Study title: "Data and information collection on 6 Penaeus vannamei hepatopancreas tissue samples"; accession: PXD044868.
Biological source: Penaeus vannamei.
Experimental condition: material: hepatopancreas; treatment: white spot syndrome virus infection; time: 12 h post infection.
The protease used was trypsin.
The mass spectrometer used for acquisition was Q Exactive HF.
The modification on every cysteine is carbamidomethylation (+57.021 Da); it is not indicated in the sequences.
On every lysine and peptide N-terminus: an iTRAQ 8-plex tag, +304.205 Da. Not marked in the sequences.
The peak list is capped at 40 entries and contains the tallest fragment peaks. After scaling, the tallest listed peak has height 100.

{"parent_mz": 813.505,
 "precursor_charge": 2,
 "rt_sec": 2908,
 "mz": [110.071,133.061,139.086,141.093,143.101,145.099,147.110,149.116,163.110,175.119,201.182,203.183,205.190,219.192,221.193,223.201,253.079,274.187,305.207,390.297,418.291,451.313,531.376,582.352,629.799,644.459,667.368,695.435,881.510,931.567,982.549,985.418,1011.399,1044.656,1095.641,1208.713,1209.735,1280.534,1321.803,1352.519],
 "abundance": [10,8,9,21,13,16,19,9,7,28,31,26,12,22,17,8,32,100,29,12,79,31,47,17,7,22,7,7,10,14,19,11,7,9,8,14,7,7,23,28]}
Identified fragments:
* 451.313 = y1
* 582.352 = y2
* 695.435 = y3
* 881.510 = y5
* 982.549 = y6
* 1095.641 = y7
* 1208.713 = y8
* 418.291 = b1
* 531.376 = b2
* 644.459 = b3
* 931.567 = b6
* 1044.656 = b7
* 390.297 = a1
Top hit: ILITGEIMK [99%]
Theoretical neutral mass: 1625.0047 Da; Matched intensity: 36%; Bond coverage: 7 of 8; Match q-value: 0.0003; From protein: CREG-like beta-barrel domain-containing protein (C7M84_014712, A0A3R7QH46); Measured neutral mass: 1624.995 Da